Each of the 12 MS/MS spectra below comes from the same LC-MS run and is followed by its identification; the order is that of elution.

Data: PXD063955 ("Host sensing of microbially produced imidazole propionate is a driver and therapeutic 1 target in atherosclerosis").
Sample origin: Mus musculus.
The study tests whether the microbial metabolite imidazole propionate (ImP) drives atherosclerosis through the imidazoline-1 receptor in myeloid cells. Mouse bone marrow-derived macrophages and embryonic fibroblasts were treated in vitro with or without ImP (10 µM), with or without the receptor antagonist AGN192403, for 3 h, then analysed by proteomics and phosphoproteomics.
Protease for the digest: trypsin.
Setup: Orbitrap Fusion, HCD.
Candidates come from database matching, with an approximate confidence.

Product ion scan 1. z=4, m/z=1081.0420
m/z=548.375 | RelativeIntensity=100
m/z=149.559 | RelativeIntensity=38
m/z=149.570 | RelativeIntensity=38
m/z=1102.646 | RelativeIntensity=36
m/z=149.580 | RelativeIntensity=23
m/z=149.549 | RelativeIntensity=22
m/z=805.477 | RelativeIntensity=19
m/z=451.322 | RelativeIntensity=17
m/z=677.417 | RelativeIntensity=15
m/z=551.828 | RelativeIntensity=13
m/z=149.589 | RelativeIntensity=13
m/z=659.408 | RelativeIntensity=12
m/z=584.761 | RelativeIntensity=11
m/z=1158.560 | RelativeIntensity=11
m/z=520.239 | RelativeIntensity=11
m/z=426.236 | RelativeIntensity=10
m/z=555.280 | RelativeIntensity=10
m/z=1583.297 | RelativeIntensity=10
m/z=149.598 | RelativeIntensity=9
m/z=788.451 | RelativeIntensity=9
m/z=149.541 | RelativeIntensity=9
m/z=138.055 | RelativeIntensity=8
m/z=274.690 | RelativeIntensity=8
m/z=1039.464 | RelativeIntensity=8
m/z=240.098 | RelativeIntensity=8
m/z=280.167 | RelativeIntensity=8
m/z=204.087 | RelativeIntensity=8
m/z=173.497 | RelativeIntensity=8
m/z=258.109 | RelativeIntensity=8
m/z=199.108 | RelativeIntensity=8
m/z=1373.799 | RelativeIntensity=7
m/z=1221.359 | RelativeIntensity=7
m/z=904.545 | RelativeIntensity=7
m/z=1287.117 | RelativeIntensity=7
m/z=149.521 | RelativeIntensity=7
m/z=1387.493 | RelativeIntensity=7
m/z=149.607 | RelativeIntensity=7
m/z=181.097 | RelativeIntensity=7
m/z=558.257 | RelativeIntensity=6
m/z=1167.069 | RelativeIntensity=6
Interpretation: [+304.2071]-SEM[+15.9949]ENQEQIEESK[+304.2071]EQESSSGGSLAPTVQEPK[+304.2071]
ID confidence: 90%
Mods: a TMTpro tag on the N-terminus, oxidation on M3, a TMTpro tag on K13 and a TMTpro tag on K31
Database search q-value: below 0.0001
Protein's organism: Mus musculus
Precursor neutral mass: 4320.139 Da
Order taken from the database: S1-Q6, E7-E14, Q15-E16, S17-G21, S22-A24, P25-T26
Marked peaks:
y2+: 548.375
y7+: 1102.646
y4+: 805.477
y1+: 451.322
y3+: 677.417
y7++: 551.828
y3-H2O+: 659.408
b14++: 1158.560
int(PTVQ): 426.236
int(PTVQE): 555.280
y4-NH3+: 788.451
y2++: 274.690
b6+: 1039.464
int(QE-H2O): 240.098
int(QE): 258.109
int(PT): 199.108
y10+: 1373.799
y5+: 904.545
b16++: 1287.117
int(PT-H2O): 181.097

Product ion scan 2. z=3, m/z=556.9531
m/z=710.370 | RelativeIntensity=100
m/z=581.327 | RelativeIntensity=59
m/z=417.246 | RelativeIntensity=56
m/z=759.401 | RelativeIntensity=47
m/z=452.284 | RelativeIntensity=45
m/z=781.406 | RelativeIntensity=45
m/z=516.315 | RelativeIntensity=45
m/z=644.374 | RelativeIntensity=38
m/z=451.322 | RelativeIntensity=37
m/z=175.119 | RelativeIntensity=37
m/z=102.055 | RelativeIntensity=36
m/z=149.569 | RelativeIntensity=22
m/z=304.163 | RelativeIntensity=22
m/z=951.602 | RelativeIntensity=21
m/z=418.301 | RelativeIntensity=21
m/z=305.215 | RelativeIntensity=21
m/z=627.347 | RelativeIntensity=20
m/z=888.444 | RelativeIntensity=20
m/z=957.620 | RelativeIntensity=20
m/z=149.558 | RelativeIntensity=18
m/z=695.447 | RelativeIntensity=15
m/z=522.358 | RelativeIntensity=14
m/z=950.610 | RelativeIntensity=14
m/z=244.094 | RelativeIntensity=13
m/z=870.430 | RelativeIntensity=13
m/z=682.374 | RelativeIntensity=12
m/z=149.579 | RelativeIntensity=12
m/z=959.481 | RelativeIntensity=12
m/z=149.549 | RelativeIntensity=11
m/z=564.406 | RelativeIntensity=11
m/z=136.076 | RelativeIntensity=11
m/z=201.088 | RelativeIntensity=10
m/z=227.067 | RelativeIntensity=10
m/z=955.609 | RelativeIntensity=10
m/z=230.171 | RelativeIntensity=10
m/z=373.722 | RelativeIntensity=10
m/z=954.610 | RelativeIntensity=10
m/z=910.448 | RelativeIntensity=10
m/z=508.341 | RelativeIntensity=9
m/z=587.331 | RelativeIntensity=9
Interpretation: [+304.2071]-FEEAEDQVLER
ID confidence: 99%
Mods: a TMTpro tag on the N-terminus
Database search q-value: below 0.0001
Protein's organism: Mus musculus
Precursor neutral mass: 1667.837 Da
Order taken from the database: none
Marked peaks:
b3+: 710.370
b2+: 581.327
y3+: 417.246
y6+: 759.401
b1+: 452.284
b4+: 781.406
y4+: 516.315
y5+: 644.374
y1+: 175.119
imm E: 102.055
y2+: 304.163
whole tag: 305.215
y5-NH3+: 627.347
y7+: 888.444
int(DQ): 244.094
y7-H2O+: 870.430
a3+: 682.374
y8+: 959.481
int(EA): 201.088
b5+: 910.448

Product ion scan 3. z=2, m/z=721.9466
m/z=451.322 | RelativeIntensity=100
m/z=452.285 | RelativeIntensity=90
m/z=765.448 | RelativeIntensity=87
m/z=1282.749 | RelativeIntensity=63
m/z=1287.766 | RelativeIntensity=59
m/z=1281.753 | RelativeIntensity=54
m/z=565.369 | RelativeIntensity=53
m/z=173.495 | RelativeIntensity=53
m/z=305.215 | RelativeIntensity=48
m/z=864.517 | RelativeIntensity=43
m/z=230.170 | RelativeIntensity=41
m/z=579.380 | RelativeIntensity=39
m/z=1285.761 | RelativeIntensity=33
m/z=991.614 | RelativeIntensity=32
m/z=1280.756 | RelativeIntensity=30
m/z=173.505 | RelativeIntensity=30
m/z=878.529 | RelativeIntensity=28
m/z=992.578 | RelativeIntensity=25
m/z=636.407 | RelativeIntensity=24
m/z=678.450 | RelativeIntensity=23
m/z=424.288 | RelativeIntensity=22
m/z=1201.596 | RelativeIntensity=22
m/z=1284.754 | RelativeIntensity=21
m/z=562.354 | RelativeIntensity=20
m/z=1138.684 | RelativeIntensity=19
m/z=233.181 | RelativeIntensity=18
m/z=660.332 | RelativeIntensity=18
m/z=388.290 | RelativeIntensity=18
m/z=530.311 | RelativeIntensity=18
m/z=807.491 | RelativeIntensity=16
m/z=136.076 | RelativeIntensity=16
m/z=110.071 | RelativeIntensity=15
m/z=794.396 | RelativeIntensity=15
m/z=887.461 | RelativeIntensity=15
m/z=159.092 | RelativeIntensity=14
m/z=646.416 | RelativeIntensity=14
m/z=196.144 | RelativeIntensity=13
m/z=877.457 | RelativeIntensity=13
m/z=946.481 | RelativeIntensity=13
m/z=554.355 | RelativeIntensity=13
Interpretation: [+304.2071]-FIAEVQK[+304.2071]
ID confidence: 99%
Mods: a TMTpro tag on the N-terminus and a TMTpro tag on K7
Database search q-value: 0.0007
Protein's organism: Mus musculus
Precursor neutral mass: 1441.879 Da
Order taken from the database: none
Marked peaks:
y1+: 451.322
b1+: 452.285
b4+: 765.448
b2+: 565.369
whole tag: 305.215
b5+: 864.517
y2+: 579.380
y6+: 991.614
y5+: 878.529
b6+: 992.578
b3+: 636.407
y3+: 678.450
a1+: 424.288
y2-NH3+: 562.354
y4+: 807.491

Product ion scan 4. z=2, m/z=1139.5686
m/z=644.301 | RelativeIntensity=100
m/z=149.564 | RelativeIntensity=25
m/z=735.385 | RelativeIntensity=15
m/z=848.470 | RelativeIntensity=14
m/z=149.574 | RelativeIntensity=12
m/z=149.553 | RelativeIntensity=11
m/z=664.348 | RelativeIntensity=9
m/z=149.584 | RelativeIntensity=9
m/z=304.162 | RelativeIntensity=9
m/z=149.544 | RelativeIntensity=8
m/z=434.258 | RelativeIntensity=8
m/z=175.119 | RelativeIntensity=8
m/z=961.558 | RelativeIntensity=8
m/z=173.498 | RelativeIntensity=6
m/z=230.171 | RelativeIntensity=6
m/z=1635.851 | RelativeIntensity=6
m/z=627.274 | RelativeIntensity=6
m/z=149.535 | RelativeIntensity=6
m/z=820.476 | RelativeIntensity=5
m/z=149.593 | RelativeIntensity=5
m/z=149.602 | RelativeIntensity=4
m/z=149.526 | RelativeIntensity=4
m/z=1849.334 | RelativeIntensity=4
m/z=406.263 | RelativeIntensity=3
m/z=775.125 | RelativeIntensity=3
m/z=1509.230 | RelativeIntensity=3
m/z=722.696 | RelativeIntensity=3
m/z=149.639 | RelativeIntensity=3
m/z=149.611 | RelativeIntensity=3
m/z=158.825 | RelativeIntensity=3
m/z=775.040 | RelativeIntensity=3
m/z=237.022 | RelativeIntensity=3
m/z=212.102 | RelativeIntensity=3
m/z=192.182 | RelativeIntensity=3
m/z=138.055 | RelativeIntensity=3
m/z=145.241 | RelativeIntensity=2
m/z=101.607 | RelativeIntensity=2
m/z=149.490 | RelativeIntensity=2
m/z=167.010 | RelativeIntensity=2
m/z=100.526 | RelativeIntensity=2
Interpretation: [+304.2071]-ETEAILGTEAVTDPGGEER
ID confidence: 90%
Mods: a TMTpro tag on the N-terminus
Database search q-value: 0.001
Protein's organism: Mus musculus
Precursor neutral mass: 2277.123 Da
Order taken from the database: T2-E3, G7-D13, P14-E17
Marked peaks:
y6+: 644.301
b4+: 735.385
b5+: 848.470
b3+: 664.348
y2+: 304.162
b1+: 434.258
y1+: 175.119
b6+: 961.558
y6-NH3+: 627.274
a5+: 820.476
a1+: 406.263
int(PGG): 212.102

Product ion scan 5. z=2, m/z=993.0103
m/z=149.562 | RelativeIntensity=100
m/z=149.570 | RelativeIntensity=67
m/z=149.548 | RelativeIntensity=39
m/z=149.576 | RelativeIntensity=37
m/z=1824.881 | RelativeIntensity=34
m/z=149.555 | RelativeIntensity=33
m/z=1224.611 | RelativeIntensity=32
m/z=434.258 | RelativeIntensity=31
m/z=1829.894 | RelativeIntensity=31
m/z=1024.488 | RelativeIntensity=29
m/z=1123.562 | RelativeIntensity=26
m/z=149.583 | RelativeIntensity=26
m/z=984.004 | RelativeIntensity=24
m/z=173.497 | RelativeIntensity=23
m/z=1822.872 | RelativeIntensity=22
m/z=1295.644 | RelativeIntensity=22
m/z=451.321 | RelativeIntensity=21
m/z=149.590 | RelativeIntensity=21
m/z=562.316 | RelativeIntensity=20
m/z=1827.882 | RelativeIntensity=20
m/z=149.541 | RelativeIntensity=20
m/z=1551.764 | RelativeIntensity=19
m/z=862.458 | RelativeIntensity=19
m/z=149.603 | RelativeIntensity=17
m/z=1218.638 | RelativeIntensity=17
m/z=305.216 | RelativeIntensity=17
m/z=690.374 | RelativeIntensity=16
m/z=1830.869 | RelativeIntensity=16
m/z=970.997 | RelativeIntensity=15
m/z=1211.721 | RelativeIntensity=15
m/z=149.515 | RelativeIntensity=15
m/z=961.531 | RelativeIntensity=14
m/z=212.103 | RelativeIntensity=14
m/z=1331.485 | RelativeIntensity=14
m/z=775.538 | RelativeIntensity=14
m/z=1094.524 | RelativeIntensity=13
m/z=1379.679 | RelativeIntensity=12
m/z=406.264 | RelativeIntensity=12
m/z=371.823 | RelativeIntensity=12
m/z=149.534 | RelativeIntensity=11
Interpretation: [+304.2071]-EQQATVTSSIMQAMR
ID confidence: 90%
Mods: a TMTpro tag on the N-terminus
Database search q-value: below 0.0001
Protein's organism: Mus musculus
Precursor neutral mass: 1984.006 Da
Order taken from the database: T7-R15
Marked peaks:
y11+: 1224.611
b1+: 434.258
y9+: 1024.488
y10+: 1123.562
p-H2O++: 984.004
y12+: 1295.644
b2+: 562.316
y14+: 1551.764
b5+: 862.458
b9-H2O+: 1218.638
whole tag: 305.216
b3+: 690.374
b6+: 961.531
a1+: 406.264

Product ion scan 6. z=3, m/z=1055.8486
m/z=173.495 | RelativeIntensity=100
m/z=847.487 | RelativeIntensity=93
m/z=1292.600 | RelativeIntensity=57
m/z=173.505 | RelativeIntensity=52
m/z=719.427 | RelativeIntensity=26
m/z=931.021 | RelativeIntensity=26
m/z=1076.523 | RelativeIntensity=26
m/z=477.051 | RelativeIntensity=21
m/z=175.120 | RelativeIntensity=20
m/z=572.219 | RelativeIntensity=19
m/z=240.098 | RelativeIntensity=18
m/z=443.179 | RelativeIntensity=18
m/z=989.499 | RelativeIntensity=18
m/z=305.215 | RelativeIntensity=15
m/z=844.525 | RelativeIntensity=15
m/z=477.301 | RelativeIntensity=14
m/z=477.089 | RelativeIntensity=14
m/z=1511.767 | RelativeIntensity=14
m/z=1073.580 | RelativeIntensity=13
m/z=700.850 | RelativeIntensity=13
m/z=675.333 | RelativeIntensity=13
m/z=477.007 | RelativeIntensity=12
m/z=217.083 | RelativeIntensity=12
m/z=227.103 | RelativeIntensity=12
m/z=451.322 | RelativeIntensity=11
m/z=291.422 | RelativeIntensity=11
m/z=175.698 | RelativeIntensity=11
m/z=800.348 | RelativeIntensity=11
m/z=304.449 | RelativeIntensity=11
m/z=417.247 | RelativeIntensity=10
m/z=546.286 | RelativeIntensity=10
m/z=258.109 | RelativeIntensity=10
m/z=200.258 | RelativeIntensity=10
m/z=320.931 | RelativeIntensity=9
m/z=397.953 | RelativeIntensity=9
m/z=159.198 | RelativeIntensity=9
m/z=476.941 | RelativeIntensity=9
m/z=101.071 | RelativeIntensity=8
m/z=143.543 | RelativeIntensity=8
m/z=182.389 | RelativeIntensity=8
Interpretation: [+304.2071]-ATLEQPETDEVEQVSESNSIEELER
ID confidence: 90%
Mods: a TMTpro tag on the N-terminus
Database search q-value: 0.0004
Protein's organism: Mus musculus
Precursor neutral mass: 3164.524 Da
Order taken from the database: A1-T2, L3-E4, P6-E7, T8-V14, S15-E16, N18-I20, L23-E24
Marked peaks:
b5+: 847.487
y11+: 1292.600
b4+: 719.427
y9+: 1076.523
y1+: 175.120
int(PETDE): 572.219
int(PETD): 443.179
y8+: 989.499
whole tag: 305.215
b2+: 477.301
b7+: 1073.580
y5+: 675.333
y3+: 417.247
y4+: 546.286
imm Q: 101.071

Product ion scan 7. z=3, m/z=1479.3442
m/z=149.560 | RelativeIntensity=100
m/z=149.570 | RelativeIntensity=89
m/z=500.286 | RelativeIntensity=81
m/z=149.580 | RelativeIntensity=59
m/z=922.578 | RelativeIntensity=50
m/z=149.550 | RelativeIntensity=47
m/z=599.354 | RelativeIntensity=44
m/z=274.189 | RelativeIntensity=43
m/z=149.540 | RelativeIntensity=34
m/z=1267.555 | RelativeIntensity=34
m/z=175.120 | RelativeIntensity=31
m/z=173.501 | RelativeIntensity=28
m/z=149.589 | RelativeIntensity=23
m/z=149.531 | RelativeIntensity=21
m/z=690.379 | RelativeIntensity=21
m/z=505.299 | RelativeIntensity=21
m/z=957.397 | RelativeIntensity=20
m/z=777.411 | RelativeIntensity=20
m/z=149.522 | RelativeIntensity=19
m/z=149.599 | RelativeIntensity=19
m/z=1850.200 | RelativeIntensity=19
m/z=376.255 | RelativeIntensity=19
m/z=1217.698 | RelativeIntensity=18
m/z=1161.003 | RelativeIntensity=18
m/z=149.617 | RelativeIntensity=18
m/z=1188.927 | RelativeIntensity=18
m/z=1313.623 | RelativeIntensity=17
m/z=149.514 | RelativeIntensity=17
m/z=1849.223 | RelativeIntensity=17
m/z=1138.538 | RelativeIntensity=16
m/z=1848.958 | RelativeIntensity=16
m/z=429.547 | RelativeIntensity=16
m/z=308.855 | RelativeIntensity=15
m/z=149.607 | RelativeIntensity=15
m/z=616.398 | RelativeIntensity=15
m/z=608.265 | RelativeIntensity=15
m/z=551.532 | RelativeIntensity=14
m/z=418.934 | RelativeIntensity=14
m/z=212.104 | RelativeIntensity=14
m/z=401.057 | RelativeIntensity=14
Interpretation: [+304.2071]-AEGQSC[+57.0215]ESNPNLGYPC[+57.0215]NHVMLSC[+57.0215]C[+57.0215]EGEEPLIVPEVR
ID confidence: 90%
Mods: a TMTpro tag on the N-terminus, carbamidomethylation on C6, carbamidomethylation on C16, carbamidomethylation on C23 and carbamidomethylation on C24
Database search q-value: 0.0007
Protein's organism: Mus musculus
Precursor neutral mass: 4435.011 Da
Order taken from the database: G3-Q4, C6-N9, P10-E28, P29-I31, P33-E34
Marked peaks:
y4+: 500.286
y8+: 922.578
y5+: 599.354
y2+: 274.189
b9+: 1267.555
y1+: 175.120
b4+: 690.379
b2+: 505.299
b5+: 777.411
b1+: 376.255
int(PC[+57.0215]NHV): 608.265

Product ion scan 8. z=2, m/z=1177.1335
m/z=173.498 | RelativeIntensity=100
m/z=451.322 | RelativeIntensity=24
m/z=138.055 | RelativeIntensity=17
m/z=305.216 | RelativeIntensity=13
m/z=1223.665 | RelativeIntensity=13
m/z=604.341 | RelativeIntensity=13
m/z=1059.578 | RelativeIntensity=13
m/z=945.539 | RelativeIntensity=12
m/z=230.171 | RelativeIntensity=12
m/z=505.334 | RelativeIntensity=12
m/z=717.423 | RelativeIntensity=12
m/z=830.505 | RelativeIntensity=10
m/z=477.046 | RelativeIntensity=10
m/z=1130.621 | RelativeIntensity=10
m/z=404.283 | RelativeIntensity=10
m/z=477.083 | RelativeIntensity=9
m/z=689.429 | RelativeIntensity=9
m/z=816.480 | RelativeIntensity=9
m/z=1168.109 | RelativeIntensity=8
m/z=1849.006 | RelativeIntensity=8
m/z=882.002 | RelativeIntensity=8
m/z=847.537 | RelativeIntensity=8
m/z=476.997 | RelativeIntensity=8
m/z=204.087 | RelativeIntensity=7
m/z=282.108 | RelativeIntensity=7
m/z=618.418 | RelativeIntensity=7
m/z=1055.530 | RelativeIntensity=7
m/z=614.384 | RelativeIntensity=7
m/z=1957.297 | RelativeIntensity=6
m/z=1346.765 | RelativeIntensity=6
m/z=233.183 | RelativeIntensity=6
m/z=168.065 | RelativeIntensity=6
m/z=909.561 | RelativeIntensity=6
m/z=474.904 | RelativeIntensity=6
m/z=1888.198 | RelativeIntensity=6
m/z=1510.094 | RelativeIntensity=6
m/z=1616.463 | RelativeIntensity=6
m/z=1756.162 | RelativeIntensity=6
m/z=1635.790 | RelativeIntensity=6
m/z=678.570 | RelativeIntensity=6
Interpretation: [+304.2071]-GQNILDGGAPFYTTYK[+304.2071]
ID confidence: 90%
Mods: a TMTpro tag on the N-terminus and a TMTpro tag on K16
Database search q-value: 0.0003
Protein's organism: Mus musculus
Precursor neutral mass: 2352.252 Da
Order taken from the database: G1-N3, P10-Y12
Marked peaks:
y1+: 451.322
whole tag: 305.216
y7+: 1223.665
b3+: 604.341
b8+: 1059.578
b6+: 945.539
b4+: 717.423
b5+: 830.505
b9+: 1130.621
a4+: 689.429
y4+: 816.480
y2+: 614.384

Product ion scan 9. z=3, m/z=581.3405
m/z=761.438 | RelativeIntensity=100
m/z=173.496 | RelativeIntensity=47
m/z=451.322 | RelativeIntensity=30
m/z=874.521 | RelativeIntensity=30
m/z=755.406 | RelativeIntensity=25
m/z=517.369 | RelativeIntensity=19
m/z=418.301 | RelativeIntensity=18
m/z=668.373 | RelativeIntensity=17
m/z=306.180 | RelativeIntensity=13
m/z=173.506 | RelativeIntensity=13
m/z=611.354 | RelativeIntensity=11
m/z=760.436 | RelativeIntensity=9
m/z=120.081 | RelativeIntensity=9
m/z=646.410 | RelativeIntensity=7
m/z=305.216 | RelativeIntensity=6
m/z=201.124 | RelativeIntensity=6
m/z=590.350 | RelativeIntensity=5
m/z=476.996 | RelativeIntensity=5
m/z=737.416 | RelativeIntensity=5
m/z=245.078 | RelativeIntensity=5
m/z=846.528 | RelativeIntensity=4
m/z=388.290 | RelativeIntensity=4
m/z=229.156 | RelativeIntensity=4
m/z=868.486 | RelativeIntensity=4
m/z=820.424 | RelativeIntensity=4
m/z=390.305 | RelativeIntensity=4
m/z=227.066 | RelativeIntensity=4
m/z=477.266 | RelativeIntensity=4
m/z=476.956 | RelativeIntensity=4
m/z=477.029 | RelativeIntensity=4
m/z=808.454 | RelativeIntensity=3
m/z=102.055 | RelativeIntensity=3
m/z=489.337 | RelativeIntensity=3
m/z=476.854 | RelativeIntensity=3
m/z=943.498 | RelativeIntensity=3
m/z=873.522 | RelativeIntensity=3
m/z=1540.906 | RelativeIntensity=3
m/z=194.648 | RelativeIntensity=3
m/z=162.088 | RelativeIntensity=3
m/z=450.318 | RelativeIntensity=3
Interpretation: [+304.2071]-LVEDILSGC[+57.0215]K[+304.2071]
ID confidence: 99%
Mods: a TMTpro tag on the N-terminus, carbamidomethylation on C9 and a TMTpro tag on K10
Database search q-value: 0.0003
Protein's organism: Mus musculus
Precursor neutral mass: 1741.000 Da
Order taken from the database: none
Marked peaks:
b4+: 761.438
y1+: 451.322
b5+: 874.521
y4+: 755.406
b2+: 517.369
b1+: 418.301
y3+: 668.373
y2++: 306.180
y2+: 611.354
b3+: 646.410
whole tag: 305.216
int(LS): 201.124
int(ED): 245.078
a5+: 846.528
y5+: 868.486
a1+: 390.305
int(ED-H2O): 227.066
imm E: 102.055

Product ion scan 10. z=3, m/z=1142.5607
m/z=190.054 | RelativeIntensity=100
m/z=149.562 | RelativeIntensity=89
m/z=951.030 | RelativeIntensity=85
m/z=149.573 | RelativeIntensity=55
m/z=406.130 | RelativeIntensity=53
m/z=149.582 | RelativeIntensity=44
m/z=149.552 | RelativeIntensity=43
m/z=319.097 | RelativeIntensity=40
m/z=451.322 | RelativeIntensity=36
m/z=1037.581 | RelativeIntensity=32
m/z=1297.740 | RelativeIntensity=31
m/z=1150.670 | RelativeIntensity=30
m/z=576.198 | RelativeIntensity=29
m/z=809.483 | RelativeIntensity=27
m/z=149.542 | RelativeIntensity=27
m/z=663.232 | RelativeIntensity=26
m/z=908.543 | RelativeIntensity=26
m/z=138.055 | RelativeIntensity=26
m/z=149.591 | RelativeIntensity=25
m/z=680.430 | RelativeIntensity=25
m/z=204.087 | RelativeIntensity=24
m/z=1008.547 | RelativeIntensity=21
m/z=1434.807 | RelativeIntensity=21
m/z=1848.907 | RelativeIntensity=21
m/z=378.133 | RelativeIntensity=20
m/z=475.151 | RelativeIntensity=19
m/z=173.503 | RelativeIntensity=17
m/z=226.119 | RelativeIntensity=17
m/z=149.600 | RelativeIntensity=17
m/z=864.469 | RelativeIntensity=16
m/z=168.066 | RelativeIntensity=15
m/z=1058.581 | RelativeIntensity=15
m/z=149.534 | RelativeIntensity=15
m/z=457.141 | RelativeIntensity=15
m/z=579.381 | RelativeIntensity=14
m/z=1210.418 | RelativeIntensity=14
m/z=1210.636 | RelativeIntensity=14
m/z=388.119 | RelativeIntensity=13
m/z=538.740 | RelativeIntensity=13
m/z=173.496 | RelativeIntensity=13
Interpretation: [+42.0106]-M[+15.9949]ESSTSSSGSALGAVDPQLQHFIEVETQK[+304.2071]
ID confidence: 99%
Mods: acetylation on the N-terminus, oxidation on M1 and a TMTpro tag on K29
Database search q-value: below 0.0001
Protein's organism: Mus musculus
Precursor neutral mass: 3424.660 Da
Order taken from the database: S4-V15, P17-Q20, V25-E26
Marked peaks:
b1+: 190.054
y13++: 951.030
b3+: 406.130
b2+: 319.097
y1+: 451.322
y6+: 1037.581
y8+: 1297.740
y7+: 1150.670
b5-H2O+: 576.198
b6-H2O+: 663.232
y5+: 908.543
y3+: 680.430
y14++: 1008.547
y9+: 1434.807
a3+: 378.133
b4-H2O+: 475.151
int(PQ): 226.119
y2+: 579.381
b3-H2O+: 388.119

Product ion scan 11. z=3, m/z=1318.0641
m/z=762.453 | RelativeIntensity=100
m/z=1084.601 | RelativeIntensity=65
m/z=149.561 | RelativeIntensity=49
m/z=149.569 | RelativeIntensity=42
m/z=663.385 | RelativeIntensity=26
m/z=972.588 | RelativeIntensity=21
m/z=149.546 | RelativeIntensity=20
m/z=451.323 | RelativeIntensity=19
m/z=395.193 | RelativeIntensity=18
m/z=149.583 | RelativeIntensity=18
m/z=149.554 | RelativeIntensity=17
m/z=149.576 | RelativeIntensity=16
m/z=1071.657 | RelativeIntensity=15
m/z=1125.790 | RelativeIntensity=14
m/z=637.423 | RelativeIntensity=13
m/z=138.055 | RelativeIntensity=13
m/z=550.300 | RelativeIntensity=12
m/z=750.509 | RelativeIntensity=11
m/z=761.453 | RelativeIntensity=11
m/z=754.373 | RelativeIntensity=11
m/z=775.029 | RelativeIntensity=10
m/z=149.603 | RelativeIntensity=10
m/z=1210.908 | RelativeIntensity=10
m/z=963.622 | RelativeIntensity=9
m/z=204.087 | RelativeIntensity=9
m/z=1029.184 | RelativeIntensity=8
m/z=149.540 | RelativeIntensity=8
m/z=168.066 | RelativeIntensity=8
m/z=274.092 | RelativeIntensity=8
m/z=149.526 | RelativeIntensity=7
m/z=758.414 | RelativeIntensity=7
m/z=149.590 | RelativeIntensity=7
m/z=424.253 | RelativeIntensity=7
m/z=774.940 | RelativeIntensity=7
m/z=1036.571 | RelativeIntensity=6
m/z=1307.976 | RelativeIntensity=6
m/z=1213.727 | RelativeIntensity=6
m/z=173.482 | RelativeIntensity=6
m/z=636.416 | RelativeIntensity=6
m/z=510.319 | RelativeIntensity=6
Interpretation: [+304.2071]-MNIVPIVNTNDAVVPPAEPNSDLQGVNVISVK[+304.2071]
ID confidence: 90%
Mods: a TMTpro tag on the N-terminus and a TMTpro tag on K32
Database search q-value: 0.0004
Protein's organism: Mus musculus
Precursor neutral mass: 3951.170 Da
Order taken from the database: M1-N2, P5-I6, N8-V14, P15-V26, N27-V28, S30-V31
Marked peaks:
b4+: 762.453
y18++: 1084.601
b3+: 663.385
b6+: 972.588
y1+: 451.323
int(PPAE): 395.193
b7+: 1071.657
y3+: 637.423
b2+: 550.300
y4+: 750.509
y6+: 963.622

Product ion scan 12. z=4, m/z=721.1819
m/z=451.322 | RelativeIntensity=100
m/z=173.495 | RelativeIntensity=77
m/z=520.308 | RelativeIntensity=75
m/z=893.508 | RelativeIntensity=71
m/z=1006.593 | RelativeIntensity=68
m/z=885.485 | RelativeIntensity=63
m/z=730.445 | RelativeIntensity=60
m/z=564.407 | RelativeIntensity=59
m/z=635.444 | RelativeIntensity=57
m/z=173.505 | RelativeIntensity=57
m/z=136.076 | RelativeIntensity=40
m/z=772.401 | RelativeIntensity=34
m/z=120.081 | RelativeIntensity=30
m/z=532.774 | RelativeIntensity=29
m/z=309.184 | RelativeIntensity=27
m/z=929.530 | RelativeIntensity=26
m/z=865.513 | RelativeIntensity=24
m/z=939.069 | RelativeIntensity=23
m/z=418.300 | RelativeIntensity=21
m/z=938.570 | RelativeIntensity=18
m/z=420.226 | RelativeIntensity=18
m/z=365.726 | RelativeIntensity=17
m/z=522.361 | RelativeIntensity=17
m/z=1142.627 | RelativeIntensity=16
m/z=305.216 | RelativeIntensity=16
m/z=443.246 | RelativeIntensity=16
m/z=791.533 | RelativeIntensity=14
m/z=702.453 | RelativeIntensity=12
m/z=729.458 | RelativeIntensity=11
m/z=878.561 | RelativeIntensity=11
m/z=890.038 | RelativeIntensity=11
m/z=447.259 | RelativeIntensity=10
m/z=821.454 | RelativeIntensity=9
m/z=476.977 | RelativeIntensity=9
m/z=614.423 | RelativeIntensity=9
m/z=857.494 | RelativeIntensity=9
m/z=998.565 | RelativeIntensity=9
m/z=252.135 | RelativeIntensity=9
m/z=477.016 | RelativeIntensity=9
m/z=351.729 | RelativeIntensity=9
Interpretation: [+304.2071]-SQPLYLPPGPAPPSALLSGVALK[+304.2071]
ID confidence: 90%
Mods: a TMTpro tag on the N-terminus and a TMTpro tag on K23
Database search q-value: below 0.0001
Protein's organism: Mus musculus
Precursor neutral mass: 2880.698 Da
Order taken from the database: S1-Q2, P3-L4, P8-L17, G19-V20
Marked peaks:
y1+: 451.322
b2+: 520.308
b5+: 893.508
b6+: 1006.593
b4+: 730.445
y2+: 564.407
y3+: 635.444
imm Y: 136.076
a5+: 865.513
y17++ 13C: 939.069
y17++: 938.570
int(PPGPA): 420.226
whole tag: 305.216
y5+: 791.533
a4+: 702.453
y6+: 878.561
y16++: 890.038
int(PPG): 252.135